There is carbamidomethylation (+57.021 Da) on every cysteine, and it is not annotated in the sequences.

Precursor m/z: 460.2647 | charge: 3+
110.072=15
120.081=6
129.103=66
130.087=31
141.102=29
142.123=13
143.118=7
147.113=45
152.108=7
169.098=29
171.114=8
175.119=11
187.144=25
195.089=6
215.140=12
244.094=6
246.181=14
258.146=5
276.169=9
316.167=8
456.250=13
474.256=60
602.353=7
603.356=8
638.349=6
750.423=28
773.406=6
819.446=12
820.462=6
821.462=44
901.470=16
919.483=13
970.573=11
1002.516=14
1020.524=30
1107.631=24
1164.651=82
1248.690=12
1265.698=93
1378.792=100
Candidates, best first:
  LTGHERPLTQVK	0.99
Molecular formula: C60H103N19O18
Monoisotopic mass: 1377.7728 Da
Intensity explained: 56%
Backbone bonds with an ion: 6 of 11
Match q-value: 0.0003
Species: Saccharomyces cerevisiae
Observed mass: 1377.772 Da
Residues whose order the peaks leave open: E5-Q10
Fragment matches:
mz,ion
110.072,Imm-H
129.103,y1-H2O
130.087,y1-NH3
147.113,y1
187.144,a2
215.140,b2
246.181,y2
773.406,b7-H2O
970.573,y8
1107.631,y9
1164.651,y10
1265.698,y11
1378.792,p

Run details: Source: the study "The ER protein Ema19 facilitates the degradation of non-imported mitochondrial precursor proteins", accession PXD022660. The study's record names Chlamydomonas reinhardtii and Saccharomyces cerevisiae. Sample conditions: material: cell lysate; medium: full medium with 2% glucose; extract: GFP-Trap co-immunoprecipitation, on-bead tryptic digest. Digested with trypsin. Source instrument: Q Exactive HF. Where isotope peaks gave a fragment's charge, it was converted to its singly charged m/z.